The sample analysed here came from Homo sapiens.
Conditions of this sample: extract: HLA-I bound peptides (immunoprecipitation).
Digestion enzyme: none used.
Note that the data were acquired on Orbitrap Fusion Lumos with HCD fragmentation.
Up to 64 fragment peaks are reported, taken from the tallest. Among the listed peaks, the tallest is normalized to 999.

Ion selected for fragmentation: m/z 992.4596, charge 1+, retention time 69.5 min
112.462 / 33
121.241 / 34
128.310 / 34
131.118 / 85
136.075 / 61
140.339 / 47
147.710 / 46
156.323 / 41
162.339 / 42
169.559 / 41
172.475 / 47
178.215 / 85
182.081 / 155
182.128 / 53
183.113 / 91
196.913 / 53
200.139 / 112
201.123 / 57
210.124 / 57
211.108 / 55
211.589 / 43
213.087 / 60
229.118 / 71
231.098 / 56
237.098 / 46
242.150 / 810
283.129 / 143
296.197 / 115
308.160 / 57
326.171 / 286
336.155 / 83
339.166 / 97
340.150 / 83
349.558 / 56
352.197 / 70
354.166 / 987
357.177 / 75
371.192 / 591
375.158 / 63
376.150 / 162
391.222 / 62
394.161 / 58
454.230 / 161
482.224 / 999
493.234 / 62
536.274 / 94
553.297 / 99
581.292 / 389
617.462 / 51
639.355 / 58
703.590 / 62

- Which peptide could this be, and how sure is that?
  [Gln->pyro-Glu]-QELQVETY, 0.99

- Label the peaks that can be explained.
  482.224 = b4 | 354.166 = b3 | 242.150 = internal LQ | 371.192 = internal ELQ | 581.292 = b5 | 326.171 = a3 | 454.230 = a4 | 182.081 = y1 | 283.129 = y2 | 553.297 = a5 | 339.166 = internal QVE-H2O | 357.177 = internal QVE | 229.118 = internal VE | 136.075 = immonium Y | 213.087 = a2 | 394.161 = y3-H2O | 201.123 = internal VE-CO | 231.098 = internal ET | 211.108 = internal VE-H2O

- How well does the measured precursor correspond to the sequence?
  We calculate m/z 992.4571, so the error is +2.5 ppm.

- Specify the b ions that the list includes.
  b3, b4 and b5.

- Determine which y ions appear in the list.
  y1 and y2.